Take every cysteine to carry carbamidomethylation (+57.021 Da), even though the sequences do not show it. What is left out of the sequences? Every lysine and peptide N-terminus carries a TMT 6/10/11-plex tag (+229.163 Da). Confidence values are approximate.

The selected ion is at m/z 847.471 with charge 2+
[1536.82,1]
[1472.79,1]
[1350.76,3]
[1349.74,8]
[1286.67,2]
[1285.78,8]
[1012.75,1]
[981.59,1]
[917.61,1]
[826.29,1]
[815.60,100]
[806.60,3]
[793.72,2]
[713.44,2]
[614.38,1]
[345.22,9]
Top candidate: N[Deamidated]GVLVSVLGTTTM[Oxidation]R
Confidence: very likely
Mods: deamidation on N1 and oxidation on M13
Monoisotopic mass: 1692.9283 Da
Cleavages seen: 3 of 13
Organism: Homo sapiens
What each peak is:
  345.22 b1
  1349.74 y13
  1350.76 y13 isotope
  713.44 b5
  614.38 b4

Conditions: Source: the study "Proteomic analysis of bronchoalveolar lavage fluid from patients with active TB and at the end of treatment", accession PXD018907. Origin (species): Homo sapiens. Sample conditions: material: bronchoalveolar lavage fluid supernatant; mixed groups: active TB pretreatment and end of treatment in one TMT set; extract: albumin and IgG depleted, C18 StageTip fractionated peptides; fraction: fraction 7. Digested with trypsin. MS instrument: Orbitrap Fusion Lumos | fragmentation: CID. Expect fragment mass errors of up to 0.5 m/z.